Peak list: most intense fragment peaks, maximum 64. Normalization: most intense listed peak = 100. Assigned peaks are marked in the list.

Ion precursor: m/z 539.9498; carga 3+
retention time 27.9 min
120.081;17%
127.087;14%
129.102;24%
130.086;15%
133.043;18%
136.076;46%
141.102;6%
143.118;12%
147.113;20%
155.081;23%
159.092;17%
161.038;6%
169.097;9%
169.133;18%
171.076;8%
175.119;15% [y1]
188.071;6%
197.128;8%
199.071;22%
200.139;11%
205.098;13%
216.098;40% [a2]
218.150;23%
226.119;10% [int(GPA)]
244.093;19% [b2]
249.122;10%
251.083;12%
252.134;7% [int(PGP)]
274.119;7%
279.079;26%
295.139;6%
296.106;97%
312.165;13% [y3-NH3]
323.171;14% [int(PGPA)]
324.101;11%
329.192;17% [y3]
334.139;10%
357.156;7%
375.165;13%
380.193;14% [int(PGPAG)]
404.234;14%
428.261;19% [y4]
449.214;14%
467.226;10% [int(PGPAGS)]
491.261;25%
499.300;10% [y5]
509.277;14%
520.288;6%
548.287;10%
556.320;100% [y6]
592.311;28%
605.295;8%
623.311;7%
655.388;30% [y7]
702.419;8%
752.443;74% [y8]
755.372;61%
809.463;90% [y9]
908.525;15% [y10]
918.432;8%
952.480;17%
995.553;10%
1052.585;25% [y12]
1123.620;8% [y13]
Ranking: {"(+57.02)-GEPGPAGSVGPVGAVGPR": 0.65}
Neutral mass: 1616.828 Da

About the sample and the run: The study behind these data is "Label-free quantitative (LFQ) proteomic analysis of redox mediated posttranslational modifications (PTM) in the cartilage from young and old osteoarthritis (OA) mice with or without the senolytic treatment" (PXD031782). Organism: Mus musculus. Conditions of this sample: strain: C57BL/6; material: knee joint cartilage; health: osteoarthritis (anterior cruciate ligament transection). Proteins were proteolysed with trypsin. Analysis was carried out on Q Exactive HF.